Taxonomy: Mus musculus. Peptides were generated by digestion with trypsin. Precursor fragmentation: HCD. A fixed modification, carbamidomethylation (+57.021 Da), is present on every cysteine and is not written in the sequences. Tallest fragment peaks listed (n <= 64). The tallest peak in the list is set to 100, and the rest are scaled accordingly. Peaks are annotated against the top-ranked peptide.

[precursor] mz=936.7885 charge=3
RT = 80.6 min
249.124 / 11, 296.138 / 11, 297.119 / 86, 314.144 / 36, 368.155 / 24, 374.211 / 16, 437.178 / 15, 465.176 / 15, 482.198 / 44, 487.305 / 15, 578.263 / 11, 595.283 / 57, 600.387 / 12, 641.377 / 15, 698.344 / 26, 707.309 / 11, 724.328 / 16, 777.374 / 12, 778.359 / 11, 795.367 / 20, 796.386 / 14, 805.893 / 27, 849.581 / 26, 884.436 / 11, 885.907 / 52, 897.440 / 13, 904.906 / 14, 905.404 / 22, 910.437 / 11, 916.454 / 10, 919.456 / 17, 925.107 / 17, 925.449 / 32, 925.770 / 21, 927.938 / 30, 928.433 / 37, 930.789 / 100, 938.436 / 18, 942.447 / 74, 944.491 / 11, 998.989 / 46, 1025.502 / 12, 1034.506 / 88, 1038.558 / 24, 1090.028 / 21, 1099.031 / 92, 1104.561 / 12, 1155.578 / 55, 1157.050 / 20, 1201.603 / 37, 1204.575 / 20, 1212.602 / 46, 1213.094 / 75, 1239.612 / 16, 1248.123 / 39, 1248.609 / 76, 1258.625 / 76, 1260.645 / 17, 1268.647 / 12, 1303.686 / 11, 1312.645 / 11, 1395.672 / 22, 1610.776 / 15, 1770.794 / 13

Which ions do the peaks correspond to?
b3-H2O at 296.14, b3-NH3 at 297.12, b3 at 314.14, b4-NH3 at 368.16, y3 at 374.21, b5-NH3 at 482.20, y4 at 487.31, b6-NH3 at 595.28, y5 at 600.39, y12++ at 698.34, b7-NH3 at 724.33, y14++ at 777.37, b8-NH3 at 795.37, y15++ at 805.89, y16++ at 885.91, parent-H2O+++ at 930.79, y17++ at 942.45, y18++ at 998.99, y19-H2O++ at 1025.50, y19++ at 1034.51, b10 at 1038.56, y20-H2O++ at 1090.03, y20++ at 1099.03, y9 at 1104.56, y21++ at 1155.58, y10 at 1201.60, y22++ at 1212.60, y22++ 13C at 1213.09, y23-NH3++ at 1239.61, y23++ at 1248.12, y11 at 1258.63, b13 at 1312.65, y12 at 1395.67, y15 at 1610.78, y16 at 1770.79

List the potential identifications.
QGQANLEALLCGGTHGPCSQEILAQR
Chance of being right: 99%

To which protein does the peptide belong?
Marginal zone B- and B1-cell-specific protein (Mzb1, Q9D8I1), residues 160 to 185.

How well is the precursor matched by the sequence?
theoretical_mz=936.7887; error=-0.2 ppm.